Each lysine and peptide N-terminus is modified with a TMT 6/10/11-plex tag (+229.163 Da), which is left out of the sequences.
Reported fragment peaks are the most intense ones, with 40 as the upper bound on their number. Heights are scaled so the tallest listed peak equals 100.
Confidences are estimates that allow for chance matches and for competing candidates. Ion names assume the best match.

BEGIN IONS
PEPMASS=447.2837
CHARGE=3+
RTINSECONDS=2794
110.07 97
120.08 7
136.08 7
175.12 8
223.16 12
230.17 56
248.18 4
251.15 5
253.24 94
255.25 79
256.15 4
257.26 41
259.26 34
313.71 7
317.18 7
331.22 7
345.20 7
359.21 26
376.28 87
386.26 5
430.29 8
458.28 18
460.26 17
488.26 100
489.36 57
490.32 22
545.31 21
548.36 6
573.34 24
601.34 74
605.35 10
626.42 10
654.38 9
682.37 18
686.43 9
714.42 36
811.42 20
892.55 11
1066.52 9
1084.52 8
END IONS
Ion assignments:
mz,ion
110.07,imm. H
223.16,internal LH-CO
230.17,cleaved tag
251.15,internal LH
313.71,y3 2+
331.22,a1
359.21,b1
376.28,y1
460.26,a2
488.26,b2
489.36,y2
573.34,a3
601.34,b3
626.42,y3
686.43,a4
714.42,b4
Shortlist:
* EELLHIK (confidence 98%)
PTMs: only the fixed ones; Matched intensity: 58%; Bond coverage: 6 of 6; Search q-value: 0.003; Precursor neutral mass: 1338.829 Da; Order not fixed by the main ion series: none

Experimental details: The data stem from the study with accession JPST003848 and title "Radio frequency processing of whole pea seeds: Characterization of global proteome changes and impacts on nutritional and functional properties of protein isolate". Sampled organism(s): Lathyrus oleraceus subsp. oleraceus. Sample conditions: material: seed protein isolate. Digestion was done with trypsin. Note that the instrument was Q Exactive.